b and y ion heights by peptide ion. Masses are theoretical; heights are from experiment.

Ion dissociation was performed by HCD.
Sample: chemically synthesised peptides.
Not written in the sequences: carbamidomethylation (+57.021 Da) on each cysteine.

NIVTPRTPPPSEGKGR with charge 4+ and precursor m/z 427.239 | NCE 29
175.119 1 y1+
209.132 13 y4++
228.134 14 b2+
232.140 6 y2+
360.235 4 y3+
365.696 8 y7++
414.222 16 y8++
417.257 24 y4+
426.902 46 y12+++
460.585 54 y13+++
462.749 9 y9++
493.607 41 y14+++
525.303 1 b5+
531.302 2 y15+++
546.299 19 y5+
591.323 3 y11++
633.331 34 y6+
639.849 100 y12++
690.373 23 y13++
730.384 53 y7+
739.907 2 y14++
827.437 8 y8+
924.490 2 y9+

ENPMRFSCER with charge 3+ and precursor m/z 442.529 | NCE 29
175.119 5 y1+
244.093 3 b2+
304.162 2 y2+
427.701 12 y6++
464.192 4 y3+
493.221 23 y7++
541.747 100 y8++
551.224 3 y4+
598.769 5 y9++
698.293 4 y5+

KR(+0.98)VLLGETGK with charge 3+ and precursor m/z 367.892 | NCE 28
147.113 16 y1+
204.134 27 y2+
286.187 3 b2+
302.669 1 y6++
305.182 51 y3+
385.256 34 b3+
434.225 8 y4+
491.246 100 y5+
498.340 43 b4+
604.330 19 y6+

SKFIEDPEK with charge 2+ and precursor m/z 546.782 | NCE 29
147.113 8 y1+
216.134 35 b2+
363.203 13 b3+
373.208 56 y3+
476.287 5 b4+
488.235 11 y4+
503.266 7 y8++
617.278 15 y5+
720.356 18 b6+
730.362 31 y6+
877.430 100 y7+
946.452 5 b8+

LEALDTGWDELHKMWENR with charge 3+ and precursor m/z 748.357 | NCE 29
175.119 2 y1+
243.134 54 b2+
289.162 8 y2+
314.171 33 b3+
604.284 3 y4+
679.320 2 y10++
735.324 10 y5+
772.359 3 y11++
800.870 23 y12++
851.394 36 y13++
863.419 7 y6+
908.907 51 y14++
965.449 29 y15++
1000.478 11 y7+
1000.968 67 y16++
1001.457 100 b9+
1065.489 13 y17++
1113.562 4 y8+

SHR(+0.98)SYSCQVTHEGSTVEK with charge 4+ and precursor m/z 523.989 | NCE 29
147.113 21 y1+
225.098 19 b2+
276.155 19 y2+
360.159 24 b6++
375.224 6 y3+
382.183 12 b3+
443.717 34 y8++
458.882 27 y12+++
469.215 47 b4+
487.893 20 y13+++
494.241 52 y9++
543.775 87 y10++
563.304 6 y5+
607.804 91 y11++
620.325 28 y6+
632.279 26 b5+
687.820 92 y12++
719.311 14 b6+
731.336 100 y13++
749.368 28 y7+
812.867 4 y14++
886.427 14 y8+
987.474 24 y9+
1086.543 6 y10+

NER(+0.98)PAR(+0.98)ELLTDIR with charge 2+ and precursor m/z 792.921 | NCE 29
175.119 4 y1+
244.093 48 b2+
288.203 41 y2+
401.178 30 b3+
403.230 6 y3+
504.278 11 y4+
592.835 26 y10++
617.362 12 y5+
671.378 8 y11++
730.446 11 y6+
859.488 24 y7+
1016.573 5 y8+
1087.611 4 y9+
1184.663 100 y10+
1341.749 1 y11+

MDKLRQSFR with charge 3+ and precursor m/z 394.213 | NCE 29
175.119 5 y1+
247.075 2 b2+
347.193 3 y5++
403.735 17 y6++
409.219 2 y3+
467.783 56 y7++
525.296 100 y8++
537.278 3 y4+

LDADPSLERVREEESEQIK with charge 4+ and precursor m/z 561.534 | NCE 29
147.113 4 y1+
229.118 16 b2+
260.197 1 y2+
300.155 2 b3+
415.182 2 b4+
610.318 96 y15+++
648.660 10 y16+++
672.340 78 y17+++
701.868 1 y11++
710.682 100 y18+++
914.974 2 y15++
992.466 3 b17++

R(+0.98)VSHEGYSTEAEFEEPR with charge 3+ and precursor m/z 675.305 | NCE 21
175.119 2 y1+
257.161 3 b2+
272.172 36 y2+
339.166 15 y5++
401.214 31 y3+
403.688 7 y6++
415.693 4 b7++
439.206 14 y7++
459.209 7 b8++
503.727 6 y8++
509.733 7 b9++
530.257 52 y4+
554.251 9 y9++
574.254 71 b10++
597.767 4 y10++
609.773 59 b11++
667.316 4 b6+
674.294 77 b12++
677.325 100 y5+
747.828 15 b13++
806.368 56 y6+
812.350 15 b14++
830.379 11 b7+
876.871 11 b15++
877.405 62 y7+
884.376 4 y15++
917.411 9 b8+
1006.448 15 y8+
1018.459 6 b9+
1107.495 4 y9+
1147.501 10 b10+
1194.527 1 y10+
1218.539 5 b11+
1347.581 5 b12+

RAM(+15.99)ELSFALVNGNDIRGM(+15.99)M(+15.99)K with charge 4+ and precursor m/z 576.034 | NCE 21
309.157 6 b5++
352.673 8 b6++
384.199 3 y6++
422.869 7 y11+++
426.208 5 b7++
460.564 9 y12+++
461.726 50 b8++
484.243 9 y13+++
504.223 8 b4+
518.268 26 b9++
527.244 18 y9++
533.266 10 y14+++
562.276 1 y15+++
567.802 16 b10++
584.266 83 y10++
617.308 7 b5+
633.800 100 y11++
690.342 62 y12++
704.340 19 b6+
725.861 40 y13++
767.390 1 y6+
799.395 15 y14++
842.911 15 y15++
851.408 21 b7+
922.445 33 b8+
1035.529 10 b9+